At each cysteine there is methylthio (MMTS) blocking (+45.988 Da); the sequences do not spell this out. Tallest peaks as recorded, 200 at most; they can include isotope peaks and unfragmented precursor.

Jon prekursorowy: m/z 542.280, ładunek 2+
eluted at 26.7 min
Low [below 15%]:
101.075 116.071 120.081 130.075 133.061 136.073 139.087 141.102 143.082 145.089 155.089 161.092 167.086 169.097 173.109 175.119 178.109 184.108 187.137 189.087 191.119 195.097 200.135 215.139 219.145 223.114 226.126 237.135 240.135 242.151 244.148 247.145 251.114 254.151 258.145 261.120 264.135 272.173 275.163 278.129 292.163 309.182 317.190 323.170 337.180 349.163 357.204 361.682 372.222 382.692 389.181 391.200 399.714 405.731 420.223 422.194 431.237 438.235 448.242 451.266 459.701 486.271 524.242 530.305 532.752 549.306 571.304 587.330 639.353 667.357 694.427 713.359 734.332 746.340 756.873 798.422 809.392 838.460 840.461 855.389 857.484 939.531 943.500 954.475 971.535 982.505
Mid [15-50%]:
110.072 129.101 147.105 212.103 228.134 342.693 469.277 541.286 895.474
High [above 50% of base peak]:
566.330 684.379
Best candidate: STPNPGVNAAR (near certain, 99%)
PTMs: none
Molecular formula: C44H74N16O16
Explained intensity: 31%
Backbone bonds with an ion: 8 of 10
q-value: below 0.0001
Protein: Serpin family F member 1 (SERPINF1, A0A8V1AK00)
Protein's organism: Gallus gallus
Order not shown by the fragments: S1-T2
Fragment ions: 684.379 y7+, 342.693 y7++, 895.474 y9+, 175.119 y1+, 798.422 y8+, 587.330 y6+, 448.242 y9++, 431.237 y4+, 161.092 a2+, 189.087 b2+, 258.145 a3+, 391.200 y8-NH3++, 530.305 y5+, 399.714 y8++, 667.357 y7-NH3+, 317.190 y3+, 254.151 int. PGV
Likely also present: LNYKPPPQK/2 at m/z 542.81, with 228.134 b2+, 372.222 y3+, 469.277 y4+, 566.330 y5+, 694.427 y6+, 857.484 y7+, 971.535 y8+

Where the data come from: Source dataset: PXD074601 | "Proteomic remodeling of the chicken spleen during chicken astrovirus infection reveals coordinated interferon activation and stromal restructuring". Organism of origin: Gallus gallus. The proteins were cleaved with trypsin. The instrument used was Q Exactive.